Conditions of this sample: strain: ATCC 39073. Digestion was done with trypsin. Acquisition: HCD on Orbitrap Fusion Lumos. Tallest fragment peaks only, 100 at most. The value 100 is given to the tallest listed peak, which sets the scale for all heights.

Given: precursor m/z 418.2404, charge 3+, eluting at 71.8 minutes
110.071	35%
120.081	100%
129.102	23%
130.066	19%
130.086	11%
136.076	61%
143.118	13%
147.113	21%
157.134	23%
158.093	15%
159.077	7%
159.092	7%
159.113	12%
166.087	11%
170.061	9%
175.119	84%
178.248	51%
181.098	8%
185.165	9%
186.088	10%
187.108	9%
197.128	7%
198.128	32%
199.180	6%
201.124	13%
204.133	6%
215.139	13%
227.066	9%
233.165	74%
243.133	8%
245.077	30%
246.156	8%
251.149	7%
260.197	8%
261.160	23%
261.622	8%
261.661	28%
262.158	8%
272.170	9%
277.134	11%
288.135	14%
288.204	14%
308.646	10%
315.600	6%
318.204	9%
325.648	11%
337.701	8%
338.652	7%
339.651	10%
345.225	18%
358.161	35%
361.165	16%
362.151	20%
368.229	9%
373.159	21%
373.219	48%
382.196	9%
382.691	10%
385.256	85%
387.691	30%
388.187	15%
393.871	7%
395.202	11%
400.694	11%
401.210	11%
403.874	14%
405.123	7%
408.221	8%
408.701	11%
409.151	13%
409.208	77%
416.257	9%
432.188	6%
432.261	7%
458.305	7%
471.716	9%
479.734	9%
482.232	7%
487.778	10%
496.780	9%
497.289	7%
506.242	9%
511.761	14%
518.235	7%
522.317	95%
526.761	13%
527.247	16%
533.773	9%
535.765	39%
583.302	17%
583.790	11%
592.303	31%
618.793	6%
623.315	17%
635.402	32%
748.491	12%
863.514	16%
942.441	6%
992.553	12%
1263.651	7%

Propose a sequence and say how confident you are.
1. FIEDLIHPLR	near certain, 99%

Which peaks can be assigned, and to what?
y1 +R	175.119
y2 +L	288.204
y3 +P	385.256
y4 +H	522.317
y4++	261.661
y5 +I	635.402
y5++	318.204
y6 +L	748.491
y7 +D	863.514
y7++	432.261
y8 +E	992.553
y8++	496.780
b2 +FI	261.160
y1-NH3	158.093
y3-NH3	368.229
y8-H2O++	487.778
a2	233.165
internal-IED	358.161
imm(H)	110.071
imm(F)	120.081

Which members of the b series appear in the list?
b2.

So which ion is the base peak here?
m/z 120.081 is due to imm(F), that is, the immonium ion of phenylalanine.

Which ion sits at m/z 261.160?
For m/z 261.160, the assignment is b2: the first 2 residues (FI), charge 1+.